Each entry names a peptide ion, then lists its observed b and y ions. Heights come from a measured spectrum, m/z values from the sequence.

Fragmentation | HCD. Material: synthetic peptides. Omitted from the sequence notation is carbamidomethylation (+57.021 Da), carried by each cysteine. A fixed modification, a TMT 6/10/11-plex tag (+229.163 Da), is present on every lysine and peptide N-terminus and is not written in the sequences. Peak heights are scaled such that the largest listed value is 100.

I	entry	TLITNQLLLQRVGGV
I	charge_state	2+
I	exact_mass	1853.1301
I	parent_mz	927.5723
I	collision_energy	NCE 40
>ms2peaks
444.3019  100 b2;
331.2179  83 b1;
557.3860  54 b3;
900.5352  42 b6;
1297.7587  26 y12;
1013.6193  24 b7;
772.4766  23 b5;
1523.9268  19 y14;
658.4337  17 b4;
954.6095  14 y9;
1196.7109  13 y11;
728.4413  11 y7;
841.5254  11 y8;
615.3573  10 y6;
1082.6681  9 y10;
175.1077  8 y2
$$$$

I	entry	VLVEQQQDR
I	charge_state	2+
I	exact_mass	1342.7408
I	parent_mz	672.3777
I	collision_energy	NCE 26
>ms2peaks
1015.5167  100 y8;
175.1190  99 y1;
1169.6364  91 b8;
329.2386  79 b1;
670.4337  49 b4;
674.3217  42 y5;
442.3227  40 b2;
541.3911  39 b3;
902.4326  37 y7;
798.4922  28 b5;
803.3642  26 y6;
926.5508  16 b6;
1054.6094  12 b7;
546.2631  8 y4;
418.2045  3 y3
$$$$

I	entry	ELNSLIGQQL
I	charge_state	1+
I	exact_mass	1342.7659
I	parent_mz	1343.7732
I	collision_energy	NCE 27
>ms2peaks
899.5400  100 b6;
786.4559  56 b5;
1084.6200  45 b8;
1212.6786  35 b9;
956.5614  22 b7;
673.3718  17 b4;
586.3398  14 b3;
472.2969  9 b2;
359.2128  8 b1;
558.3246  4 y5;
985.5677  3 y9
$$$$

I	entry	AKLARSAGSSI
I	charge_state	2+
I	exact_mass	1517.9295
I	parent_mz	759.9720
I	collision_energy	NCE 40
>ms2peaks
694.4247  100 b10^2+;
499.8474  47 b5^2+;
658.4652  38 b2;
748.3948  28 y8;
1218.7367  26 y10;
219.1339  25 y2;
301.2073  25 b1;
842.5864  24 b4;
650.9087  22 b9^2+;
861.4789  20 y9;
771.5493  18 b3;
607.3927  15 b8^2+;
578.8820  14 b7^2+;
132.1019  8 y1
$$$$

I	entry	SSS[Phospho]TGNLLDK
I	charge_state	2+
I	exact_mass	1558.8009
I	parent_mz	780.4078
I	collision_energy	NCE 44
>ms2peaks
376.2757  100 y1;
317.2022  50 b1;
404.2343  21 b2;
491.3027  20 y2;
604.3867  13 y3;
888.5352  3 y6;
989.5829  3 y7;
831.5137  2 y5
$$$$

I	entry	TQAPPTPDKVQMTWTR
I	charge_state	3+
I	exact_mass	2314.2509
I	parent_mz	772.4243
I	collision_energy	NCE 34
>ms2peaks
639.8632  100 y8^2+;
530.3136  94 b3;
893.4796  84 y13^2+;
459.2765  45 b2;
745.9030  36 y10^2+;
175.1190  25 y1;
331.2179  24 b1;
1037.5465  17 b8;
747.4401  15 b10^2+;
844.9532  15 y12^2+;
811.4693  14 b11^2+;
825.4668  14 b6;
928.9982  13 y14^2+;
697.9058  12 b9^2+;
822.3927  9 y6;
927.5134  9 b13^2+;
993.0275  8 y15^2+;
1071.0769  8 b15^2+;
563.2936  6 y4;
627.3663  6 b4;
694.3341  6 y5;
876.9896  6 b12^2+;
462.2459  5 y3;
921.4611  5 y7;
276.1666  4 y2;
796.4268  4 y11^2+;
1020.5530  4 b14^2+;
1490.7987  4 y10;
1278.7190  3 y8;
1393.7460  2 y9;
724.4191  1 b5
$$$$

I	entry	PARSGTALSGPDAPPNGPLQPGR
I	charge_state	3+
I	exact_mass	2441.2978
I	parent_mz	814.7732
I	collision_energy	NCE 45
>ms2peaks
670.3620  100 b12^2+;
935.5057  97 y9;
329.1932  72 y3;
1339.7168  72 b12;
1032.5585  68 y10;
175.1190  55 y1;
724.4100  49 y7;
838.4530  36 y8;
535.8114  33 b9^2+;
667.3886  33 y6;
1103.5956  33 y11;
516.7829  26 y10^2+;
564.3221  23 b10^2+;
492.2954  22 b8^2+;
1127.6371  19 b10;
870.4995  18 b7;
400.2348  17 b6^2+;
435.7534  17 b7^2+;
398.2601  13 b2;
705.8806  13 b13^2+;
799.4623  13 b6;
457.2518  11 y4;
468.2565  11 y9^2+;
554.3612  8 b3;
232.1404  6 y2
$$$$

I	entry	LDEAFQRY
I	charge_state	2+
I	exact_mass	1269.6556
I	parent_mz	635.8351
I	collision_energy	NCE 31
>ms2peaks
813.3890  100 y6;
658.3609  99 b4;
805.4293  78 b5;
458.2812  77 b2;
545.2982  59 b7^2+;
587.3238  48 b3;
928.4159  43 y7;
684.3464  42 y5;
933.4879  38 b6;
343.2543  20 b1;
182.0812  10 y1;
613.3093  9 y4;
338.1823  6 y2;
466.2408  4 y3
$$$$

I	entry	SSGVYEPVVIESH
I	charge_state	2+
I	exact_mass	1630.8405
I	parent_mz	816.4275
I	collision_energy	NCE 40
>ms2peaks
852.4301  100 b6;
156.0768  95 y1;
560.3242  62 b4;
723.3875  44 b5;
243.1088  33 y2;
461.2557  23 b3;
1048.5513  19 b8;
949.4828  16 b7;
317.2022  11 b1;
1147.6196  9 b9;
404.2343  7 b2;
372.1514  6 y3;
485.2354  4 y4;
614.8140  2 y11^2+
$$$$

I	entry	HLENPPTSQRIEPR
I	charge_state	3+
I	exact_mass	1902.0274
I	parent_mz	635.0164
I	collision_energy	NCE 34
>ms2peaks
272.1717  100 y2;
816.4388  83 b12^2+;
723.3987  17 b4;
175.1190  11 y1;
367.2291  11 b1;
590.8253  11 y10^2+;
609.3558  11 b3;
647.8467  11 y11^2+;
768.9101  11 y13^2+;
362.2030  6 b4^2+
$$$$

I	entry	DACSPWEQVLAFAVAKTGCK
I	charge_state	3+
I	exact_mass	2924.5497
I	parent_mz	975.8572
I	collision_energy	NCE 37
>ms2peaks
663.2969  100 b4;
576.2649  42 b3;
946.4290  41 b6;
694.3755  40 y4;
345.1971  37 b1;
1075.4716  36 b7;
1122.6705  36 y6;
593.3278  31 y3;
720.4259  29 y9^2+;
1051.6334  27 y5;
1203.5302  27 b8;
812.4865  25 y11^2+;
611.3731  22 y7^2+;
376.2757  21 y1;
646.8917  21 y8^2+;
1292.7761  21 y8;
561.8389  19 y6^2+;
755.9445  19 y10^2+;
1221.7389  16 y7;
416.2343  15 b2;
526.3204  15 y5^2+;
1302.5986  14 b9;
1116.5980  12 b16^2+;
1510.8816  10 y10;
1132.1373  9 y16^2+;
862.0207  8 y12^2+;
990.5712  8 y14^2+;
1167.1218  7 b17^2+;
1415.6826  7 b10;
1439.8445  7 y9;
760.3497  6 b5
$$$$

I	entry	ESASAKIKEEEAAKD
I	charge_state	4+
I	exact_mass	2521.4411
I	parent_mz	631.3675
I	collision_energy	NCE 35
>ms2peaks
630.6978  100 b11^3+;
587.6835  60 b10^3+;
633.3769  46 y4;
544.6694  39 b9^3+;
762.4195  27 y5;
722.0858  25 y14^3+;
516.8081  21 b6^2+;
654.3768  21 b12^3+;
359.2128  19 b1;
689.3849  19 y8^2+;
562.3398  18 y3;
573.3502  18 b7^2+;
891.4621  16 y6;
501.6552  14 b8^3+;
491.3027  13 y2;
678.0558  13 b13^3+;
616.7064  11 y10^3+;
669.3961  8 y12^3+;
693.0751  8 y13^3+;
745.9269  8 y9^2+;
134.0448  5 y1;
1020.5047  5 y7
$$$$

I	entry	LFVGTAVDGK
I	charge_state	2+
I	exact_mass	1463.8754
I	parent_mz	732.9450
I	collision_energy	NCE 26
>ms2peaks
433.2972  100 y2;
1032.5928  80 b8;
343.2543  40 b1;
490.3227  40 b2;
589.3911  40 b3;
876.4988  40 y7;
1122.6356  40 y9;
975.5672  20 y8
$$$$

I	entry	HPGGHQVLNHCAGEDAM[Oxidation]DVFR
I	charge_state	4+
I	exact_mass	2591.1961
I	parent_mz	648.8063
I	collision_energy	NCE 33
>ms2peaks
422.2248  100 b6^2+;
489.5806  100 b11^3+;
585.3225  93 b9^2+;
367.2291  87 b1;
613.6233  73 b15^3+;
653.8519  73 b10^2+;
358.1955  60 b5^2+;
436.2371  60 b10^3+;
575.2810  60 b14^3+;
1055.4463  60 y9;
471.7590  47 b7^2+;
513.2596  47 b12^3+;
532.2668  47 b13^3+;
175.1190  40 y1;
754.3552  40 y6;
1126.4834  40 y10;
421.2558  33 y3;
528.3010  33 b8^2+;
637.3024  33 b16^3+;
869.3822  33 y7;
536.2827  27 y4;
578.3248  27 b4;
875.3878  27 y15^2+;
672.3001  20 y17^3+;
683.3181  20 y5;
715.3837  20 b5;
742.6653  20 y20^3+;
862.4178  20 b14^2+;
322.1874  13 y2
$$$$